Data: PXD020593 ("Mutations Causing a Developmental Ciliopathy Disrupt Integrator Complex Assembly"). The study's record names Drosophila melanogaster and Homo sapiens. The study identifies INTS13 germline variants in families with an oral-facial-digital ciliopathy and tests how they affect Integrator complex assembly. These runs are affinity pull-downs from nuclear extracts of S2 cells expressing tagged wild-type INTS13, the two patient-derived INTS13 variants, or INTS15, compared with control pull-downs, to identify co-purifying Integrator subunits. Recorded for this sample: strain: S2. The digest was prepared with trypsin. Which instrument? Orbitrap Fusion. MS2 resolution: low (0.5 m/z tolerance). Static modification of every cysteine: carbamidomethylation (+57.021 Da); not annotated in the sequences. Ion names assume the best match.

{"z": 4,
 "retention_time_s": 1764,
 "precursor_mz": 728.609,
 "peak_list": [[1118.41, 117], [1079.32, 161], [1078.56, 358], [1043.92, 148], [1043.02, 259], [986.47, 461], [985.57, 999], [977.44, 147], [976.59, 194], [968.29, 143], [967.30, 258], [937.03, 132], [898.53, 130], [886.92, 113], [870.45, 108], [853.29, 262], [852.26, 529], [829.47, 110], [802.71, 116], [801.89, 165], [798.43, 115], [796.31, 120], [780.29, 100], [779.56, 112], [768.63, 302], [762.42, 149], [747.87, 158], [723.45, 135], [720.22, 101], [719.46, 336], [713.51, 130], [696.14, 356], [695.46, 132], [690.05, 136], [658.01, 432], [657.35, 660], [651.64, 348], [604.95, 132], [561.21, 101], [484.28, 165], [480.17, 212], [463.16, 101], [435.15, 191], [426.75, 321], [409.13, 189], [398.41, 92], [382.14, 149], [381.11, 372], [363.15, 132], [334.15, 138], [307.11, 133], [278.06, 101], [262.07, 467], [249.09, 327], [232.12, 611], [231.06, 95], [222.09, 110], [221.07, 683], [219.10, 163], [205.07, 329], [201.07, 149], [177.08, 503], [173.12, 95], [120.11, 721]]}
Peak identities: 232.12 y2 +GR | 561.21 y5 +TLD | 398.41 y7++ +PH | 852.26 y8 +G | 426.75 y8++ | 779.56 y14++ | 657.35 y18+++ | 695.46 y19+++ +D | 801.89 y22+++ +TFA | 205.07 b2 +GF | 262.07 b3 +G | 409.13 b4 +F | 177.08 a2 | 120.11 F immonium | 853.29 y8 isotope
Candidate: GFGFVTFADPTNVNHVLQNGPHTLDGR isolated at M+1
How sure: 80%